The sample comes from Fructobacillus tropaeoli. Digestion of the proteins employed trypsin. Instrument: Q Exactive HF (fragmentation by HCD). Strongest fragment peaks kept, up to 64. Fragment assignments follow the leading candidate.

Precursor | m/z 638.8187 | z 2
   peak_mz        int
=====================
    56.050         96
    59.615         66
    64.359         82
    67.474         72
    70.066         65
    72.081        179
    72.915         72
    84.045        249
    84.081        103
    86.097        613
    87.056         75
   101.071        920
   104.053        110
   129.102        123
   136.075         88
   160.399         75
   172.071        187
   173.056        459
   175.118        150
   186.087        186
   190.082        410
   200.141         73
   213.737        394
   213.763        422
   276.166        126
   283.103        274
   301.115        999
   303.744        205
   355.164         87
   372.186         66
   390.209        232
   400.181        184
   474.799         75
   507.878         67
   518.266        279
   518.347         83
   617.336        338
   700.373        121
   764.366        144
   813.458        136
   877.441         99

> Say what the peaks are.
72.081 is Imm-V; 84.045 is Imm-Q-NH3; 86.097 is Imm-L/I; 87.056 is Imm-N; 101.071 is Imm-Q; 104.053 is Imm-M; 173.056 is b2; 175.118 is y1; 186.087 is int GQ; 276.166 is y2; 283.103 is b3-H2O; 301.115 is b3; 372.186 is a4; 390.209 is y3; 400.181 is b4; 518.266 is y4; 617.336 is y5; 700.373 is y6-CH4SO; 764.366 is y6; 813.458 is y7-CH4SO; 877.441 is y7

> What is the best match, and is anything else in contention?
DGQVLM(ox)VQNTR, probability 0.99

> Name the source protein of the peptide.
Phosphoglycerate kinase (pgk, A0A3F3H4C0), residues 109 to 119.